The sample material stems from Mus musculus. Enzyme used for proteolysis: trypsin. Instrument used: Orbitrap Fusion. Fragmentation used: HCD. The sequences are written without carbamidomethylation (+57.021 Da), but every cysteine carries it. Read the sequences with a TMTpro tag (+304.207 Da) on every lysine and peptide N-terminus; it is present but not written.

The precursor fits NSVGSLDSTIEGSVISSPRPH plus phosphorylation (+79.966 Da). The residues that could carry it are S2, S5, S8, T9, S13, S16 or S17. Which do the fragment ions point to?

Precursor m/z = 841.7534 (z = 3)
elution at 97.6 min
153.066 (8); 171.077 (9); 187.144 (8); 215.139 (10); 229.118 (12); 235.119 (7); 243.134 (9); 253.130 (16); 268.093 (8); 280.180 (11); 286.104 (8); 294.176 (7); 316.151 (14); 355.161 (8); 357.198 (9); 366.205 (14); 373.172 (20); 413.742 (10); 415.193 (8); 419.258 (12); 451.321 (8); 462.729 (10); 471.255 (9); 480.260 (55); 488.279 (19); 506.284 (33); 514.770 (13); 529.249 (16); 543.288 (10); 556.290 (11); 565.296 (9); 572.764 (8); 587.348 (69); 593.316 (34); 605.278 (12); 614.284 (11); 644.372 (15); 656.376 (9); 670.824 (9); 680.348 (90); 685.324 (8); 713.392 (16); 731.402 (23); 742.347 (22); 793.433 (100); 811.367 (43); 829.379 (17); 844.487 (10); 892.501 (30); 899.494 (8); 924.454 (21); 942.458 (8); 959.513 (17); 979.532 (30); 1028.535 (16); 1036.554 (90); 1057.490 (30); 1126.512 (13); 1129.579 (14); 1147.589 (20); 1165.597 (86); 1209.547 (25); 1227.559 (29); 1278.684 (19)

Modification site S2, peptide NS(ph)VGSLDSTIEGSVISSPRPH. The evidence from b3 at 685.324 and b4 at 742.347 fits S2 and not S5. b4 at 742.347, b5 at 829.379 and b7 at 1057.490: consistent with S2, not with S8. b4 at 742.347, b5 at 829.379 and b7 at 1057.490: consistent with S2, not with T9.

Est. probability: 99%
What each peak is: {"793.433": "y7", "1036.554": "y10", "680.348": "y6", "1165.597": "y11", "587.348": "b3-98", "811.367": "b5-18", "593.316": "y5", "506.284": "y4", "1057.490": "b7", "892.501": "y8", "979.532": "y9", "1227.559": "b9-18", "731.402": "b5-98", "742.347": "b4", "924.454": "b6-18", "1147.589": "b9-98", "373.172": "internal-GSLD", "1278.684": "y12", "488.279": "b2-98", "959.513": "b7-98", "829.379": "b5", "253.130": "y2", "644.372": "b4-98", "316.151": "internal-SLD", "1126.512": "b8-18", "229.118": "internal-LD", "419.258": "b1", "844.487": "b6-98", "215.139": "internal-TI", "243.134": "internal-IE", "187.144": "internal-TI-28", "685.324": "b3", "942.458": "b6", "235.119": "y2-18"}